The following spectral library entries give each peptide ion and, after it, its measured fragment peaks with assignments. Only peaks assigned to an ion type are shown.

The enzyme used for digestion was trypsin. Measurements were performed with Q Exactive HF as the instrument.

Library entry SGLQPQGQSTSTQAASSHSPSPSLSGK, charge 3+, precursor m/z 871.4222
129.102	58 <y1-H2O>
147.113	17 <y1>
198.123	18 <QP-CO internal>
204.134	18 <y2>
226.119	68 <QP internal>
242.148	36 <LQ internal>
258.144	98 <b3>
283.140	21 <PQG internal>
291.165	40 <y3>
299.172	12 <GLQ internal>
386.204	27 <b4>
404.249	15 <y4>
411.200	39 <QPQG internal>
588.336	82 <y6>
772.418	100 <y8>
859.450	63 <y9>
996.506	20 <y10>
1001.470	12 <y21^2>
1114.023	15 <y23^2>
1170.570	28 <y12>
1241.597	22 <y13>
1312.648	15 <y14>
Certainty: confident